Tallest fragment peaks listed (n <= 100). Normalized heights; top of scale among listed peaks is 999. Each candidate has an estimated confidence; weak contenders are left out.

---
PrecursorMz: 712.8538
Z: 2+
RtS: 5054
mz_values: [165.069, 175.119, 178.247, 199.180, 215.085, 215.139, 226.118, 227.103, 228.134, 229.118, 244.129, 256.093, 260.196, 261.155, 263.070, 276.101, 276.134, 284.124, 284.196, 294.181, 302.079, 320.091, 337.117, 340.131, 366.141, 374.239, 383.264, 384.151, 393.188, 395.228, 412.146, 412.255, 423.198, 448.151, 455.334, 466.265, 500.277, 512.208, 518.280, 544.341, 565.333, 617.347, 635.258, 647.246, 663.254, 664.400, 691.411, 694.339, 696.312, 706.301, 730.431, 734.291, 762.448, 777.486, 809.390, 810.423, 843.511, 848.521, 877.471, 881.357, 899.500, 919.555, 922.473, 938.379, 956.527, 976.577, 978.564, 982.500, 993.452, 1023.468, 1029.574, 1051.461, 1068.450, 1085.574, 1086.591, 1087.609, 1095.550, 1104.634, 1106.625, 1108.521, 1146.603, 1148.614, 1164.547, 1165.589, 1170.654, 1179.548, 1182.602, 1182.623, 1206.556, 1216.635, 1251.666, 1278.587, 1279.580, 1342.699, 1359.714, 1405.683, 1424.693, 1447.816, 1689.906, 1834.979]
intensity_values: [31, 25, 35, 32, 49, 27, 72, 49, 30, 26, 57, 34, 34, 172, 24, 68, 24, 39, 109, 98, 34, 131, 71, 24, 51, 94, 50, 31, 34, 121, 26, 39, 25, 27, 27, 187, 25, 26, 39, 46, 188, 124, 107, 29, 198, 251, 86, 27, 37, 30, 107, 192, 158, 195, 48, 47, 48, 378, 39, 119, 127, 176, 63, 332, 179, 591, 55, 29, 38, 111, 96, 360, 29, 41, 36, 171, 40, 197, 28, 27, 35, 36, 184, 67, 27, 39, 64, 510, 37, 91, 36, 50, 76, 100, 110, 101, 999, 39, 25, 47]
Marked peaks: 215.09 a2+, 244.13 y2-NH3+, 261.16 y2+, 276.13 int AFG, 284.12 int PEG, 284.20 int GIL, 340.13 b3+, 374.24 y3+, 544.34 y5+, 635.26 a6+, 663.25 b6+, 691.41 y6+, 734.29 b7+, 762.45 y7+, 881.36 b8+, 899.50 y8+, 938.38 b9+, 956.53 y9+, 1023.47 a10+, 1051.46 b10+, 1085.57 y10+, 1164.55 b11+, 1165.59 y11-NH3+, 1182.62 y11+, 1278.59 b12+, 1279.58 b12+ M+1, 1424.69 p+
Leading candidate: C(+39.99)VPEGHAFGILNK - 75%
Neutral mass: 1423.693 Da

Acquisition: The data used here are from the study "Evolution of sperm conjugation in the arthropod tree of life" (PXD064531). Sample details: organism: Cuerna striata; material: spermatostyles (pooled from several males); extract: SDS-PAGE gel slice, in-gel tryptic digest; fraction: gel slice 2. The proteins underwent trypsin digestion. Source instrument: Orbitrap Fusion Lumos.